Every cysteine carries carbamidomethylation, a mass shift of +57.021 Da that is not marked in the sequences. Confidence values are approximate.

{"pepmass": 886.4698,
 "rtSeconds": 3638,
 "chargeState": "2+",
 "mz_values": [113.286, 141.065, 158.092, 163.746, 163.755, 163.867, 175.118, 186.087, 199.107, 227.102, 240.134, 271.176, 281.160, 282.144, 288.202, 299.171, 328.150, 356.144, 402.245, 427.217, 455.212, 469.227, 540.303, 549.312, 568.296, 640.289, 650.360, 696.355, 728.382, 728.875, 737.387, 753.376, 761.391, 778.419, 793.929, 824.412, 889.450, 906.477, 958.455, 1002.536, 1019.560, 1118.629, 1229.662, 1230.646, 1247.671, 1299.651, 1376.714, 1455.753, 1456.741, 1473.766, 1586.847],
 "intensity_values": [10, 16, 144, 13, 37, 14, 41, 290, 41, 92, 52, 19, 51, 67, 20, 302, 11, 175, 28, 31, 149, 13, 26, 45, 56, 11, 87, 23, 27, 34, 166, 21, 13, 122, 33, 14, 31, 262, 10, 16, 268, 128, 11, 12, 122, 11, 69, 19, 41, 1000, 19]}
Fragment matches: 1473.766 is y(12), 299.171 is b(3), 186.087 is b(2), 1019.560 is y(8), 906.477 is y(7), 356.144 is PEE internal, 737.387 is y(12)^2, 455.212 is PEEV internal, 158.092 is a(2), 1118.629 is y(9), 1247.671 is y(10), 778.419 is y(6), 227.102 is PE internal, 650.360 is y(5), 1376.714 is y(11), 282.144 is b(3)-NH3, 568.296 is PEEVI internal, 281.160 is b(3)-H2O, 549.312 is y(4), 175.118 is y(1), 199.107 is PE-CO internal, 1456.741 is y(12)-NH3, 728.875 is y(12)-NH3^2, 793.929 is y(13)^2, 889.450 is y(7)-NH3, 402.245 is y(3), 728.382 is y(12)-H2O^2, 696.355 is PEEVIQ internal, 753.376 is b(7), 288.202 is y(2), 271.176 is a(3), 1586.847 is y(13), 1455.753 is y(12)-H2O, 1002.536 is y(8)-NH3, 469.227 is LPEE internal, 761.391 is y(6)-NH3, 1230.646 is y(10)-NH3, 1229.662 is y(10)-H2O
Likeliest peptide: NALPEEVIQQTFNLR [99%]
Calculated mass: 1770.9264 Da
Precursor error: -0.8 ppm
Matched intensity: 94%
Cleavages seen: 13 of 14
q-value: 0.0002
From protein: Glycinin G3 (GY3, P11828)
Protein's organism: Glycine max
Residues the ladder does not order: N1-A2

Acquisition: Experimental condition: organism: Glycine max; material: soybean protein isolate; extract: alkaline extraction, acid precipitation, soluble at pH 7.2, ultrafiltration 3 kDa. Enzyme: trypsin. Run on Orbitrap Exploris 480, fragmented with HCD.